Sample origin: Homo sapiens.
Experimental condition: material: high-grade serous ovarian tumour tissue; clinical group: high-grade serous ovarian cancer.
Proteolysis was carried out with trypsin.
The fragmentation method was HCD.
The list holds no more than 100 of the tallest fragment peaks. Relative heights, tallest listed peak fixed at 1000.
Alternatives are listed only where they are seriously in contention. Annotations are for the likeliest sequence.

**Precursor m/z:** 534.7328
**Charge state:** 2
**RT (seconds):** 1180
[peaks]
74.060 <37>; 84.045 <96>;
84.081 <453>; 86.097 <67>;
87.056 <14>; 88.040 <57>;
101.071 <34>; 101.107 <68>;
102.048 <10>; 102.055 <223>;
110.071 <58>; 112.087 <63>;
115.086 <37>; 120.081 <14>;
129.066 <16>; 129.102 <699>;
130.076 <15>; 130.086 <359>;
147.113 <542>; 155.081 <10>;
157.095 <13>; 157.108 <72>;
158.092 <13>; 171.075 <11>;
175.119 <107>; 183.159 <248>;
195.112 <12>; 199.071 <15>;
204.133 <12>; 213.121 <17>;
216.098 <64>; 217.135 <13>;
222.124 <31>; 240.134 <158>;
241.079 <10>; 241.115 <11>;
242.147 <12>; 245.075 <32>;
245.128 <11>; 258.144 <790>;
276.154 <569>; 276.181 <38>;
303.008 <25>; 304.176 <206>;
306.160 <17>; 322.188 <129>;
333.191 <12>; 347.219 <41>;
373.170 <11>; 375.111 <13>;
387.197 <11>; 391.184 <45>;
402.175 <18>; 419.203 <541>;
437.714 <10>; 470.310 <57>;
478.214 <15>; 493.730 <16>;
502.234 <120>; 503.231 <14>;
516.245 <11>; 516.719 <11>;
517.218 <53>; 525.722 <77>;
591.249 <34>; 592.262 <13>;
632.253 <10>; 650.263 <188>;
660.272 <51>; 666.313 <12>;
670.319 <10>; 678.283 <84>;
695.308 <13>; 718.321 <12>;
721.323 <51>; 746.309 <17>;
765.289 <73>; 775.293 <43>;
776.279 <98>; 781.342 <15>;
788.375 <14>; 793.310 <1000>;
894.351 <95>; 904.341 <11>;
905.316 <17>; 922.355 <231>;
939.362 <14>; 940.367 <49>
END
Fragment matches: 147.113: y1; 276.154: y2; 391.184: y3; 478.214: y4; 650.263: y6; 765.289: y7; 304.176: b2; 419.203: b3; 591.249: b5; 678.283: b6; 793.310: b7; 922.355: b8; 129.102: y1-H2O; 130.086: y1-NH3; 258.144: y2-H2O; 373.170: y3-H2O; 632.253: y6-H2O; 894.351: y8-H2O; 402.175: b3-NH3; 660.272: b6-H2O; 775.293: b7-H2O; 776.279: b7-NH3; 904.341: b8-H2O; 276.181: a2; 525.722: prec-H2O++; 245.075: int. DE; 84.045: Imm-E-H2O; 84.081: Imm-K-NH3; 88.040: Imm-D; 101.107: Imm-K; 102.055: Imm-E; 112.087: Imm-R-NH3; 120.081: Imm-F
Best hit: RFN[+0.9840]DGSDEK
Chance of being right: 99%
Modified residues: deamidation on N3; Calculated mass: 1067.4520 Da; Mass error: -0.9 ppm; Share of listed intensity explained: 78%; Protein: ATP synthase F(1) complex subunit alpha, mitochondrial (ATP5F1A, P25705); Taxon: Homo sapiens